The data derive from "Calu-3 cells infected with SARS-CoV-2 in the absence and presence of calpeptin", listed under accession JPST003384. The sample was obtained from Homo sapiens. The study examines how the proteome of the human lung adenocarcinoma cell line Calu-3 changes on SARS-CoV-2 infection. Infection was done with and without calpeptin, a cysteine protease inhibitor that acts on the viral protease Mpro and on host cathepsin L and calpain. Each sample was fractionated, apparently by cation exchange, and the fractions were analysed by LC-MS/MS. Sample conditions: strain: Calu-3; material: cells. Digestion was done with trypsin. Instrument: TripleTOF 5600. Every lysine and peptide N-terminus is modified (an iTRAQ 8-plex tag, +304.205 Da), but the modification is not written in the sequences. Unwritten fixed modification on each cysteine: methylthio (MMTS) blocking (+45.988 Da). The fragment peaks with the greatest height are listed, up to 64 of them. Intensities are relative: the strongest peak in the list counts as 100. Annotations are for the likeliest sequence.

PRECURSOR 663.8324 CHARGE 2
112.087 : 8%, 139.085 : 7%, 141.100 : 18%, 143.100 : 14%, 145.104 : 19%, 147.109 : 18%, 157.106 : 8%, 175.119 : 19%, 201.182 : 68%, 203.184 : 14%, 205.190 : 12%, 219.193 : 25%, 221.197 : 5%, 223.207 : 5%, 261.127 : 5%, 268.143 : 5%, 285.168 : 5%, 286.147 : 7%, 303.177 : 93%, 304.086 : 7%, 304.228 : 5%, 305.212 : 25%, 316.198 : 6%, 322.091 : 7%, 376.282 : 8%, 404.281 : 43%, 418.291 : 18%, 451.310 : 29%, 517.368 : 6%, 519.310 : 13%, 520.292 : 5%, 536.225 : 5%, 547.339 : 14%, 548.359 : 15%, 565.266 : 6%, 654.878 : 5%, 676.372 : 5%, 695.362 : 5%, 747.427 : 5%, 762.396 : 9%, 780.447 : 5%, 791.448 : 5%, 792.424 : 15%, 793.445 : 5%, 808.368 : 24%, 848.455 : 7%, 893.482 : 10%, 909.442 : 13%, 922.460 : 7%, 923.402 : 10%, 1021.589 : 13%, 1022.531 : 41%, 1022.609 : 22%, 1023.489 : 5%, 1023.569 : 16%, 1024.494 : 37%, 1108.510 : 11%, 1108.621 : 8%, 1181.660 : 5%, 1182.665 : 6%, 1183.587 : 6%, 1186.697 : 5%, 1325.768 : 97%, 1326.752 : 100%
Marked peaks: 175.119: y1, 303.177: y2, 565.266: y4, 808.368: y6, 923.402: y7, 404.281: b1, 519.310: b2, 762.396: b4, 1024.494: b6, 285.168: y2-H2O, 286.147: y2-NH3, 376.282: a1, 112.087: imm(R-NH3), 305.212: tag ion
Hits:
1. VDNEFDQR [0.98]
Modifications: only the fixed ones
Monoisotopic mass: 1325.6518 Da
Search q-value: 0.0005
Taxon: Homo sapiens